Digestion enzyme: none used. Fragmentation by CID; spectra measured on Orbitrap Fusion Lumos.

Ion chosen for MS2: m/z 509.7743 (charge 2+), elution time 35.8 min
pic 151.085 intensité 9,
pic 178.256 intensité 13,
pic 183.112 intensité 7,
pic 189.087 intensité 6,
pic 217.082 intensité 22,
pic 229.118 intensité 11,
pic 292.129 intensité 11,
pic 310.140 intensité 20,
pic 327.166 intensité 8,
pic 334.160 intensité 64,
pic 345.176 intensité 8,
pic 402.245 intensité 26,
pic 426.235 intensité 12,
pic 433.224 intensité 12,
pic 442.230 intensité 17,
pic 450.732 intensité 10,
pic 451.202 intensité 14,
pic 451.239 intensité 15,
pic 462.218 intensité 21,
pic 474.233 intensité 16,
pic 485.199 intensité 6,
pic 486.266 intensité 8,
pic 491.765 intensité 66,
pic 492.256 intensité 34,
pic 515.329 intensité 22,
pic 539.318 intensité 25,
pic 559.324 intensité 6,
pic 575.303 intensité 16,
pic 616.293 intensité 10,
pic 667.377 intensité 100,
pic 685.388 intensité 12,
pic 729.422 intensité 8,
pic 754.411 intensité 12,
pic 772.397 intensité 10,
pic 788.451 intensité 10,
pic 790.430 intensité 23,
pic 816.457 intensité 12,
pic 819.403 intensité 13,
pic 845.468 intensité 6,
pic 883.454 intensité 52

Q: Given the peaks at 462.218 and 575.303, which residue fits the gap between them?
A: The gap amounts to 113.085; the matching residue is leucine or isoleucine (L/I) at residue mass 113.084.

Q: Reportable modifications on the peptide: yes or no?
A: Negative.

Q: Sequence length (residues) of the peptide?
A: Peptide length = 9 residues.

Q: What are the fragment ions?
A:
y3 +SEV 334.160
y4 +Q 462.218
y5 +L 575.303
y7 +SK 790.430
b2 +EV 229.118
b6 685.388
b8++ +SE 451.239
b4-H2O 426.235
b5-H2O 539.318
b6-H2O 667.377
b7-H2O 754.411
b8-H2O 883.454
b8-H2O++ 442.230
int(SE-CO) 189.087
int(SE) 217.082

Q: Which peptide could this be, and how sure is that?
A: EVSKLQSEV
Probability: 99%
Probable second peptide in the scan: SNSDVIRQV (2+), giving y3 402.245, y4 515.329, b6 616.293, y6 729.422, b7 772.397, y7 816.457